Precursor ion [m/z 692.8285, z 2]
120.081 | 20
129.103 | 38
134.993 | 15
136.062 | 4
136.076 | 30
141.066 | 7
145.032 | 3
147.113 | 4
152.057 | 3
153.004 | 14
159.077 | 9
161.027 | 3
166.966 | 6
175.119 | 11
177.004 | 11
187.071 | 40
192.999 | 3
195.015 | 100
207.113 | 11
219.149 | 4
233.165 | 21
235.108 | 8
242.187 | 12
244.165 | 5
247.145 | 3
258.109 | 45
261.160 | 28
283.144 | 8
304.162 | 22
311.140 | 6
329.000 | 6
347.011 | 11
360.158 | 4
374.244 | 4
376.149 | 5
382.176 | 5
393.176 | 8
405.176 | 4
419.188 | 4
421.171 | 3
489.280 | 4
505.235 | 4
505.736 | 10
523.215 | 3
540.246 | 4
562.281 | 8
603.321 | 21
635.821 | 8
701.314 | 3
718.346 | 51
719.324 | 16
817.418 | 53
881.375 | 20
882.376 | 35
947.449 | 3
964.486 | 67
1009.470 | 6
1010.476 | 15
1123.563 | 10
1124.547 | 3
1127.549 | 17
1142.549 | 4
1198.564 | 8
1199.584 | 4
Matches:
#1 GEAYFVDNNSLR, 99%
Modifications: none
Elemental formula: C60H89N17O21
Matched intensity: 46%
Measured neutral mass: 1383.642 Da
Order not shown by the fragments: G1-E2, N9-L11
Annotation: {"F immonium": 120.081, "Y immonium": 136.076, "a2": 159.077, "y1": 175.119, "b2": 187.071, "AY-CO internal": 207.113, "FV-CO internal": 219.149, "AY internal": 235.108, "FV internal": 247.145, "b3": 258.109, "YF-CO internal": 283.144, "YF internal": 311.140, "AYF internal": 382.176, "a4": 393.176, "b4": 421.171, "y4": 489.280, "y5": 603.321, "y6": 718.346, "y7": 817.418, "y8": 964.486, "y9": 1127.549}
Another precursor seems to contribute: LFLKYGQNDER/2 at m/z 691.86, with b2 261.160, y2 304.162, b3 374.244, y3 419.188, y7 881.375, y8 1009.470

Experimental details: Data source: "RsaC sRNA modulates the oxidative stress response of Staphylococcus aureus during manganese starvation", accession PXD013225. The sample was prepared from Staphylococcus aureus. The study examines how the atypical small RNA RsaC of Staphylococcus aureus controls the oxidative stress response, manganese import and nutritional immunity. Label-free proteomics compared cytoplasmic proteins of tested strains grown for 6 h in BHI or in manganese-depleted (chelex-treated) BHI with or without added MnCl2. Sample conditions: material: cytoplasmic proteins; method: label-free nanoLC-MS/MS. Proteins were digested with trypsin.